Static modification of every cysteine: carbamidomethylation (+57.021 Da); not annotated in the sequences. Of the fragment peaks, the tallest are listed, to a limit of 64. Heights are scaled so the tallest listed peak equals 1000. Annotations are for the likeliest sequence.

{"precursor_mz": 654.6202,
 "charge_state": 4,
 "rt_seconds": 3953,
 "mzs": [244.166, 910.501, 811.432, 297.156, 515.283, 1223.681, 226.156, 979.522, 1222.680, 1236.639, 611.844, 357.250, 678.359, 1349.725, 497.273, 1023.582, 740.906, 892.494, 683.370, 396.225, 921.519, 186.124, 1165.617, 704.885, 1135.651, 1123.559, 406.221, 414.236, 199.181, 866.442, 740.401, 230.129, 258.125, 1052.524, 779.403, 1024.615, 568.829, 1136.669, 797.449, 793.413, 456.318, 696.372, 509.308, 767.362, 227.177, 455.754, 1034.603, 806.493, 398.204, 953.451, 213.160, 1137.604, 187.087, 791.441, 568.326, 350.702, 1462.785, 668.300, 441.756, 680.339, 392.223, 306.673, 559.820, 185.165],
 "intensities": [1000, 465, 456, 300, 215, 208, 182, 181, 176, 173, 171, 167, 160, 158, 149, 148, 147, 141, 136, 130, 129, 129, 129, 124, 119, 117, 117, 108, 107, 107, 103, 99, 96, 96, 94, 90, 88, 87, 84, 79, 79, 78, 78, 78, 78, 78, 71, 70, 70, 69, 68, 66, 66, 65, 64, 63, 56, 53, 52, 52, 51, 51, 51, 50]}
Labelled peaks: [(244.17, "y2 +PK"), (357.25, "y3 +I"), (456.32, "y4 +V"), (806.49, "y7 +NHV"), (921.52, "y8 +D"), (1034.60, "y9 +L"), (1135.65, "y10 +T"), (568.33, "y10^2"), (1222.68, "y11 +S"), (611.84, "y11^2"), (704.89, "y12^2 +W"), (740.40, "y13^2 +A"), (186.12, "b2 +GK"), (414.24, "b4 +EV"), (515.28, "b5 +T"), (306.67, "b6^2 +P"), (683.37, "b7 +A"), (811.43, "b8 +Q"), (406.22, "b8^2"), (910.50, "b9 +V"), (455.75, "b9^2"), (1023.58, "b10 +I"), (1136.67, "b11 +L"), (740.91, "b14^2 +AWS"), (791.44, "b15^2 +T"), (226.16, "y2-H2O"), (559.82, "y10-NH3^2"), (696.37, "y12-NH3^2"), (297.16, "b3-H2O"), (396.23, "b4-H2O"), (497.27, "b5-H2O"), (793.41, "b8-H2O"), (892.49, "b9-H2O"), (185.17, "int. VI-CO"), (199.18, "int. IL-CO"), (213.16, "int. VI"), (227.18, "int. IL"), (230.13, "int. AW-CO"), (258.13, "int. AW"), (398.20, "int. TPAQ"), (509.31, "int. PAQVI"), (568.83, "y10^2 isotope"), (1223.68, "y11 isotope")]
Best hit: GKEVTPAQVILAWSTLDNHVVIPK
Conf.: 99%
Modifications: none; Calculated mass: 2614.4483 Da; Precursor error: +1.3 ppm; Share of listed intensity explained: 77%; Bonds covered: 18 of 23; Precursor neutral mass: 2614.452 Da; Order taken from the database: G1-K2, E3-V4, N18-V20, P23-K24

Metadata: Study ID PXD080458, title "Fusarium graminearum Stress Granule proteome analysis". The sample under study is from Fusarium graminearum. Recorded for this sample: extract: stress granule-enriched fraction. Cleaved with trypsin. The measurements were made on Q Exactive.